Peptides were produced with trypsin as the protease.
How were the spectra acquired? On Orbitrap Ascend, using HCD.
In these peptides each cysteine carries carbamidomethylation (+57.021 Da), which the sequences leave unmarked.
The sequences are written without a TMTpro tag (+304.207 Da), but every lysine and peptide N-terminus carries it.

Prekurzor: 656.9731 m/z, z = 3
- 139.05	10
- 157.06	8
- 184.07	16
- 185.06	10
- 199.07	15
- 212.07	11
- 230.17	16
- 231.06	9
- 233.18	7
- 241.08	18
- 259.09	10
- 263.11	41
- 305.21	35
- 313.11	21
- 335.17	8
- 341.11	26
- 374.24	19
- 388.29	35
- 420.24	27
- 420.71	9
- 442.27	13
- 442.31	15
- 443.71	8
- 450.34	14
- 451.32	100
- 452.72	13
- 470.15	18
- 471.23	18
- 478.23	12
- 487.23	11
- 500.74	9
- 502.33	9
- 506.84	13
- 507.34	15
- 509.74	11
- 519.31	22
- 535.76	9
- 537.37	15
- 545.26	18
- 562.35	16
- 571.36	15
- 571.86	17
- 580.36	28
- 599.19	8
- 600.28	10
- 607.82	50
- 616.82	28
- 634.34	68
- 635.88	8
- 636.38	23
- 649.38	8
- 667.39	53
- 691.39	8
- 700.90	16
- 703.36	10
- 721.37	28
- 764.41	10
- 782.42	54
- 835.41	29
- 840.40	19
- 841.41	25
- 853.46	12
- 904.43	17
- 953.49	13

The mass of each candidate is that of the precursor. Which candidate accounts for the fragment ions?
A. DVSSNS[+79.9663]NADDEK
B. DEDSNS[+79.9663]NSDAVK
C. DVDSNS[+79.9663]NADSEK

C fits best. Counting the matched b and y ions gives 4 for A, 2 for B and 10 for C.

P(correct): 99%
Peak identities:
451.32	y1 +K
580.36	y2 +E
667.39	y3 +S
782.42	y4 +D
853.46	y5 +A
420.24	b1 +D
519.31	b2 +V
634.34	b3 +D
721.37	b4 +S
835.41	b5 +N
562.35	y2-H2O
649.38	y3-H2O
764.41	y4-H2O
703.36	b4-H2O
904.43	b6-H3PO4
305.21	whole tag